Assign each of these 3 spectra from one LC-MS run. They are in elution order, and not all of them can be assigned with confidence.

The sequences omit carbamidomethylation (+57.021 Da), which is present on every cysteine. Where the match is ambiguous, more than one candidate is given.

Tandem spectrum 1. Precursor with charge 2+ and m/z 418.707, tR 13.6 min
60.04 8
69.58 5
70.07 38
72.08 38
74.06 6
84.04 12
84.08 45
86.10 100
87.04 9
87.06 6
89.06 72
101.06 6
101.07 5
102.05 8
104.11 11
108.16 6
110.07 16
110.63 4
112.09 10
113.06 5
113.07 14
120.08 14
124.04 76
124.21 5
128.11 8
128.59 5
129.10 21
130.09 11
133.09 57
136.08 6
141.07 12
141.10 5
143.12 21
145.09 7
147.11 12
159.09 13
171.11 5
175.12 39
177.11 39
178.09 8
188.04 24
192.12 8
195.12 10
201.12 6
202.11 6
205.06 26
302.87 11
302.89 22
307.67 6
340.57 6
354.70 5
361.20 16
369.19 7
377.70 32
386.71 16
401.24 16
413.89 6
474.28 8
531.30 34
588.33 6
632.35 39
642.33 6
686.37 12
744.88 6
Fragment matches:
y1: 175.12
y2: 361.20
y3: 474.28
y4: 531.30
y5: 632.35
b2: 205.06
y5-H2O++: 307.67
b2-CH4SO: 141.07
precursor-CH4SO++: 386.71
immonium T: 74.06
immonium L/I: 86.10
immonium R-NH3: 112.09
immonium W: 159.09
Putative peptide: GM[Oxidation]TGIWR (prob. 0.85)
Molecular formula: C36H57N11O10S; Monoisotopic mass: 835.4011 Da; Explained intensity: 29%

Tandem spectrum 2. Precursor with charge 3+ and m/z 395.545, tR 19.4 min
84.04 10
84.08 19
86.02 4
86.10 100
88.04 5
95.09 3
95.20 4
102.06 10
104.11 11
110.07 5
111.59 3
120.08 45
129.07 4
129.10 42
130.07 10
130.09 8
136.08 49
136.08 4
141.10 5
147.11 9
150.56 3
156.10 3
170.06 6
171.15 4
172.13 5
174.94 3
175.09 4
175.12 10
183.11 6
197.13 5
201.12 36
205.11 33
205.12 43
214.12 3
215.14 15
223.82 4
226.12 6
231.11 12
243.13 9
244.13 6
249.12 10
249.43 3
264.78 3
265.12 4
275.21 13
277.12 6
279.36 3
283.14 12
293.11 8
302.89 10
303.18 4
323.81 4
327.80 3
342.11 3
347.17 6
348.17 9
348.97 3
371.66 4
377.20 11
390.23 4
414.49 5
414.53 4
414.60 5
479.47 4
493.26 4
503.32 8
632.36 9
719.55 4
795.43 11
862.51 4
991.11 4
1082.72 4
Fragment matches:
y1: 147.11
y2: 275.21
y3: 390.23
y4: 503.32
y5: 632.36
y6: 795.43
b2: 243.13
y1-H2O: 129.10
y1-NH3: 130.09
a2: 215.14
immonium E-H2O: 84.04
immonium K-NH3: 84.08
immonium L/I: 86.10
immonium D: 88.04
immonium E: 102.06
immonium F: 120.08
immonium Y: 136.08
Putative peptide: IEFYELDKK (prob. 0.98)
Molecular formula: C56H85N11O17; Monoisotopic mass: 1183.6125 Da; Explained intensity: 49%

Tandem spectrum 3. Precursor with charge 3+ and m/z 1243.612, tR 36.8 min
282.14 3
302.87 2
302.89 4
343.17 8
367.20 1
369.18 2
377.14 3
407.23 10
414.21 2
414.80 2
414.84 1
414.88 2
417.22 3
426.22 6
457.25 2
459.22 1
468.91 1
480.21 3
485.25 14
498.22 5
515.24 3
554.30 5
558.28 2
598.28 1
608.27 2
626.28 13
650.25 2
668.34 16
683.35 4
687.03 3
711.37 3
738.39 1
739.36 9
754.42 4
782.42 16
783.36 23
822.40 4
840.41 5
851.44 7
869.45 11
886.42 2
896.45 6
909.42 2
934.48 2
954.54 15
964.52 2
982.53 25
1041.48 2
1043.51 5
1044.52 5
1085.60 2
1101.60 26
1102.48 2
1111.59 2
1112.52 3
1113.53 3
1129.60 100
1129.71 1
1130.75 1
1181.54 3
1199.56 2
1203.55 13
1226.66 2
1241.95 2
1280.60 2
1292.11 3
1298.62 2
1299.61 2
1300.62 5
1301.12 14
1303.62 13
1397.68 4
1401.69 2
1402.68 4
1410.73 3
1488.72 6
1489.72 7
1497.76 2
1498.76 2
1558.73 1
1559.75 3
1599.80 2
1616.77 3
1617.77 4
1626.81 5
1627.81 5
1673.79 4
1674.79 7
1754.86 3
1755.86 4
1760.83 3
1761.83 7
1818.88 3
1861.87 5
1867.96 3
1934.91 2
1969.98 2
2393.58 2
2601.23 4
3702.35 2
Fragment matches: -
Putative peptide: none found

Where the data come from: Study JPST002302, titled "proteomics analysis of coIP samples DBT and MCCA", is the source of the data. The material is from Mus musculus. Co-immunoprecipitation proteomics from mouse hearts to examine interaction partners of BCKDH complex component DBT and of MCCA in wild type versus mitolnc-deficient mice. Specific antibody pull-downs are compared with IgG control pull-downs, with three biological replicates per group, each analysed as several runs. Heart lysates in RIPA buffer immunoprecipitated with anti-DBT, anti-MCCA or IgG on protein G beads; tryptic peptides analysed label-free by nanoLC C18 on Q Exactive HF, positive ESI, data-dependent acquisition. Experimental condition: genotype: wild type; treatment: IgG control pull-down. Digestion enzyme: trypsin. Fragmentation used: HCD.